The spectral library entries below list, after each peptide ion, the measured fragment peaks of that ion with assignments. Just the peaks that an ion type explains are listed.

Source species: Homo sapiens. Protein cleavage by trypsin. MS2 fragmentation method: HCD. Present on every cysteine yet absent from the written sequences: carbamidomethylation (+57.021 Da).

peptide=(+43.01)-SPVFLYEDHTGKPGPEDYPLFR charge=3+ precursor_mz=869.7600
197.1287:261 int(PV)
210.0878:271 b2-H2O
227.1032:92 int(PE)
228.0979:196 b2
299.1729:88 a3
327.1664:280 b3
344.1977:165 int(PVF)
424.2231:180 int(FLY)
474.2372:109 b4
518.7595:80 y8++
532.3248:120 y4
595.7996:151 y10++
695.3876:628 y5
807.4106:132 y14++
807.9061:199 y14++ M+1
1010.9704:185 y17++
1036.5070:113 y8
1067.5117:147 y18++
1093.5309:160 y9
1141.0535:105 y19++
1141.5470:205 y19++ M+1
1190.5864:1000 y10
1375.7018:132 y12
Match probability: 99%

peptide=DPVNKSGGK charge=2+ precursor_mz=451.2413
129.1030:1000 y1-H2O
130.0869:316 y1-NH3
147.1134:448 y1
169.1343:291 int(PV-CO)
185.0929:287 a2
197.1290:80 int(PV)
204.1349:86 y2
213.0881:236 b2
243.1449:55 y3-H2O
261.1576:186 y3
345.2012:55 y7++
348.1884:193 y4
393.7282:855 y8++
442.2327:74 precursor-H2O++
442.7302:100 precursor-NH3++
476.2845:154 y5
572.3201:56 y6-H2O
590.3266:575 y6
689.3938:240 y7
Match probability: 99%

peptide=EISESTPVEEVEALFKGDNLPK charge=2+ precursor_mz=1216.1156
215.1396:139 a2
217.0822:131 int(SE)
243.1346:114 b2
244.1655:958 y2
312.1565:89 b3-H2O
441.1982:114 b4-H2O
455.2149:90 int(PVEE)
459.2084:200 b4
471.2927:251 y4
528.2314:141 b5-H2O
546.2419:85 b5
629.2776:268 b6-H2O
643.3434:285 y6
647.2886:158 b6
771.4369:205 y7
892.9747:616 y16++
918.5038:352 y8
987.0185:129 y18++
1031.5896:132 y9
1095.0535:198 y20++
1102.6235:260 y10
1207.1105:721 precursor-H2O++
1231.6666:214 y11
1330.7327:168 y12
1459.7845:192 y13
1588.8259:217 y14
1784.9429:1000 y16
1885.9773:104 y17
1960.9352:96 b18
2188.0557:112 b20
2189.0671:176 b20 M+1
Match probability: 99%